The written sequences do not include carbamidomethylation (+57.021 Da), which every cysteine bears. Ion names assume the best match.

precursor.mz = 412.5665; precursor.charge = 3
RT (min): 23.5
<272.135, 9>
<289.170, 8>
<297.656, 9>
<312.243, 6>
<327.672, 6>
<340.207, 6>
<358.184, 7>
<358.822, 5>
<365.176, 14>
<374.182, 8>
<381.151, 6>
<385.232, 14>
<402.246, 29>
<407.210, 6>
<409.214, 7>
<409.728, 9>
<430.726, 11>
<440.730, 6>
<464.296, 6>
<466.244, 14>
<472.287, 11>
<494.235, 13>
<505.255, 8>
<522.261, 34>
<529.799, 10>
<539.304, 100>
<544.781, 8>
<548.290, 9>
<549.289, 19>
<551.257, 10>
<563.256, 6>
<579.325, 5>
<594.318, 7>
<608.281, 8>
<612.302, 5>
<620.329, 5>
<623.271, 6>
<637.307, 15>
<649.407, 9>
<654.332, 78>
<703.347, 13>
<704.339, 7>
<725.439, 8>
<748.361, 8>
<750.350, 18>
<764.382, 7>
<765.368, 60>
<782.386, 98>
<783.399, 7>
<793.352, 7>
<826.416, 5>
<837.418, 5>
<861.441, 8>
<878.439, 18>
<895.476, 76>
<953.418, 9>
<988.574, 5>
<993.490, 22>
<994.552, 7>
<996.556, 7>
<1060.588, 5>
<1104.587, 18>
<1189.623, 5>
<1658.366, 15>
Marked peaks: 402.246 [y3] | 539.304 [y4] | 654.332 [y5] | 327.672 [y5^2] | 782.386 [y6] | 895.476 [y7] | 994.552 [y8] | 272.135 [y2-NH3] | 637.307 [y5-NH3] | 764.382 [y6-H2O] | 765.368 [y6-NH3] | 878.439 [y7-NH3] | 1104.587 [y9-H2O] | 409.214 [b7-NH3^2] | 381.151 [internal-QDH] | 494.235 [internal-LQDH]
Rank 1: LQVLQDHINR (confidence 99%)
Formula: C53H90N18O16; Intensity explained: 55%; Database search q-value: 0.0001; Protein: Uncharacterized domain 1-containing protein (SAMN05444388_104207, A0A1M5MM07); Residues: 7-16; Protein's organism: Flavobacterium johnsoniae; Precursor neutral mass: 1234.678 Da; Residues the ladder does not order: L1-Q2, I8-R10

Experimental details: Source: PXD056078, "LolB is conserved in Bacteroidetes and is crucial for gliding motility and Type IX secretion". Species: Flavobacterium johnsoniae. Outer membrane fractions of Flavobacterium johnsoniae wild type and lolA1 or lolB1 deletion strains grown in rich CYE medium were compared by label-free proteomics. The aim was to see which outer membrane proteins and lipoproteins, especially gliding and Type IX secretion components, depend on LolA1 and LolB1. The protease used was trypsin. Instrument = timsTOF Pro.